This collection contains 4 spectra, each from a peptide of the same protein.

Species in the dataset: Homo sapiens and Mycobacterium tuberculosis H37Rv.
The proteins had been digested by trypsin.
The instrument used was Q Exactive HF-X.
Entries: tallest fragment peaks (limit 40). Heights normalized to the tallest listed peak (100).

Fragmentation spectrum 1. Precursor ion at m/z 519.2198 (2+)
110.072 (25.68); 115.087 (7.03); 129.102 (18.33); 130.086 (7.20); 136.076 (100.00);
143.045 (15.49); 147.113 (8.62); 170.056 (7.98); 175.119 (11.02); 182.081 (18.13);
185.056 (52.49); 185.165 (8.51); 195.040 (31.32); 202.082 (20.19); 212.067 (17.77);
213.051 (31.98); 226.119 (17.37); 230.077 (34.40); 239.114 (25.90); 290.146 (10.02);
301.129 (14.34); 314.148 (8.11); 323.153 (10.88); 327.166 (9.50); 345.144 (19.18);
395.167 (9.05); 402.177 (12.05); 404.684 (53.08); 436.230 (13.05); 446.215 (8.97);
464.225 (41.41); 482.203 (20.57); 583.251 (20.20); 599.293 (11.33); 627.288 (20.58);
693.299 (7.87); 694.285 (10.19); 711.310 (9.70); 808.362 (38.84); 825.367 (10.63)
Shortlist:
  DNPQTHYY: high
Fragment annotation: 110.07 H immonium, 136.08 Y immonium, 182.08 y1, 202.08 a2, 212.07 b2-H2O, 213.05 b2-NH3, 226.12 internal-PQ, 230.08 b2, 239.11 internal-TH, 301.13 internal-HY, 327.17 internal-PQT, 345.14 y2, 402.18 internal-THY, 404.68 y6^2, 464.23 internal-PQTH, 482.20 y3, 583.25 y4, 627.29 internal-PQTHY, 693.30 b6, 694.29 y5-NH3, 711.31 y5, 808.36 y6

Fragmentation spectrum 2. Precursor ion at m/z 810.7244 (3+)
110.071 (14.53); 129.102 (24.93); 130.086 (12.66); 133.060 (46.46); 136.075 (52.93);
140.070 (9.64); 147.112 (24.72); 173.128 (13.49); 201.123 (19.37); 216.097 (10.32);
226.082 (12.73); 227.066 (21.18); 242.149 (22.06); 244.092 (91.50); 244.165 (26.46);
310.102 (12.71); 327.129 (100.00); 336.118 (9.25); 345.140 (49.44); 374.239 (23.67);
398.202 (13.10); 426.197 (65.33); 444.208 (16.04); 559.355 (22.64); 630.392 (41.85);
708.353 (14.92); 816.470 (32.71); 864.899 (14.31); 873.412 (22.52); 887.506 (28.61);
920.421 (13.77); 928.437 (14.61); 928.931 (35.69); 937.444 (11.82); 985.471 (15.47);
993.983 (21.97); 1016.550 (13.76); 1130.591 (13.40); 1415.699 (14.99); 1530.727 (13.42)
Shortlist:
  DQTVIQNTDGNNNEAWAK[Carbamidomethyl]NLK: fairly high
Fragment annotation: 129.10 y1-H2O, 130.09 y1-NH3, 147.11 y1, 173.13 internal-TV-CO, 201.12 internal-TV, 216.10 a2, 226.08 b2-H2O, 227.07 b2-NH3, 242.15 internal-IQ, 244.09 b2, 327.13 b3-H2O, 345.14 b3, 374.24 y3, 426.20 b4-H2O, 444.21 b4, 559.36 y4, 630.39 y5, 708.35 y12^2, 816.47 y6, 864.90 y15-NH3^2, 873.41 y15^2, 887.51 y7, 928.44 y16-H2O^2, 928.93 y16-NH3^2, 937.44 y16^2, 985.47 y17-NH3^2, 993.98 y17^2, 1016.55 y8, 1130.59 y9, 1415.70 y12, 1530.73 y13

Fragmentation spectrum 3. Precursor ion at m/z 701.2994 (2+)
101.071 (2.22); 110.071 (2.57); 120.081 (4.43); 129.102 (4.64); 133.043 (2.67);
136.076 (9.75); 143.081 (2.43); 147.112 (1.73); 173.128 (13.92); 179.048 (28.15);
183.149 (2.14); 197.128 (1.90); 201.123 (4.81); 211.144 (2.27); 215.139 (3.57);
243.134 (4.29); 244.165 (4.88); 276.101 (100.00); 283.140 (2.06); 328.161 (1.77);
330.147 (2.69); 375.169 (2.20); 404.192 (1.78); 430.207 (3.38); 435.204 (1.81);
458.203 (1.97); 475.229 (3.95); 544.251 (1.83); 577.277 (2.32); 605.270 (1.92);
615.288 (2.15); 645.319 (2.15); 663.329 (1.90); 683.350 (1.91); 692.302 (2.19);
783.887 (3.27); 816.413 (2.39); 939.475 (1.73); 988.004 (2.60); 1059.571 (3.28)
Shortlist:
  AAANFFSASC[Carbamidomethyl]VPC[Carbamidomethyl]: high
Fragment annotation: 120.08 F immonium, 133.04 C(cam) immonium, 143.08 b2, 179.05 y1, 197.13 internal-VP, 276.10 y2, 328.16 b4, 375.17 y3, 404.19 internal-AANF, 458.20 b5-NH3, 475.23 b5, 605.27 b6-NH3

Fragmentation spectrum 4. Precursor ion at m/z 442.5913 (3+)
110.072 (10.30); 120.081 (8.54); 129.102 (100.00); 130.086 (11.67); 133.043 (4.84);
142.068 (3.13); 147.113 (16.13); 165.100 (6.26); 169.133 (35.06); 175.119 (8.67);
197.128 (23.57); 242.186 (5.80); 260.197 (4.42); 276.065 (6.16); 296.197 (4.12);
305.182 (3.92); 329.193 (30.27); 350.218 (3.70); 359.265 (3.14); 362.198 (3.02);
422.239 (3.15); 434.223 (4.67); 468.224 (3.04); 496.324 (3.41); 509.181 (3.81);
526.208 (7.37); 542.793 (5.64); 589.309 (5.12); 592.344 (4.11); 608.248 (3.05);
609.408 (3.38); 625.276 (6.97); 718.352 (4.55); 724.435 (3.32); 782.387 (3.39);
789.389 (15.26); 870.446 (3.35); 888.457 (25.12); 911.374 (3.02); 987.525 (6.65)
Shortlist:
  LKPVVAEFHGTK: high
Fragment annotation: 110.07 H immonium, 120.08 F immonium, 129.10 y1-H2O, 130.09 y1-NH3, 147.11 y1, 242.19 b2, 296.20 b6-NH3^2, 305.18 y3, 362.20 y10^3, 542.79 y10^2, 589.31 y5, 718.35 y6, 789.39 y7, 870.45 y8-H2O, 888.46 y8, 987.53 y9

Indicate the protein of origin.
Serotransferrin (TF, Q29443, Bos taurus).

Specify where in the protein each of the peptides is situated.
LKPVVAEFHGTK (95-106), DNPQTHYY (107-114), AAANFFSASCVPC (167-179), DQTVIQNTDGNNNEAWAKNLK (561-581).

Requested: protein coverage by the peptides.
The coverage comes to 54 of 704 residues, or 8%.